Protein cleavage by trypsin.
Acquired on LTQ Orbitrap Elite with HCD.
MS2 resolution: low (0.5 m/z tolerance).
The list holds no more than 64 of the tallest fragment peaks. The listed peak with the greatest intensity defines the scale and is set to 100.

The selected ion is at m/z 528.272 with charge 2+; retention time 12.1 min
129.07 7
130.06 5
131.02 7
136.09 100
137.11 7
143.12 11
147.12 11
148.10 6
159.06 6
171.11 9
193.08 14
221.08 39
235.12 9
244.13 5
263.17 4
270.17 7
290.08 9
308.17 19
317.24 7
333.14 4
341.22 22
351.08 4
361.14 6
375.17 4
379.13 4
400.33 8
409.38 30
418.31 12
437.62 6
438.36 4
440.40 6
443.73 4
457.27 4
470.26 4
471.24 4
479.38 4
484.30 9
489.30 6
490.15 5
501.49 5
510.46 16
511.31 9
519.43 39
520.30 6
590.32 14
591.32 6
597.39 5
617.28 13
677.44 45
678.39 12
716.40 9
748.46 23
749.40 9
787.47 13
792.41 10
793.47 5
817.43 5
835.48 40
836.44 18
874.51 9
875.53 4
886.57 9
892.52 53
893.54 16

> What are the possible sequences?
YGSASTATGIK
Certainty: 0.99
Alternative assignments: none close

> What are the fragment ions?
892.52 y10
677.44 y7
835.48 y9
519.43 precursor-H2O²⁺
221.08 b2
409.38 y9-H2O²⁺
748.46 y8
308.17 b3
836.44 y9+i
893.54 y10+i
590.32 y6
193.08 a2
678.39 y7+i
418.31 y4
147.12 y1
749.40 y8+i
290.08 b3-H2O
874.51 y10-H2O
400.33 y4-H2O
317.24 y3
129.07 y1-H2O
361.14 b4-H2O
489.30 y5
591.32 y6+i
817.43 y9-H2O
379.13 b4

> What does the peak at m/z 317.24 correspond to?
At m/z 317.24: y3, corresponding to the last 3 residues (GIK), charge 1+.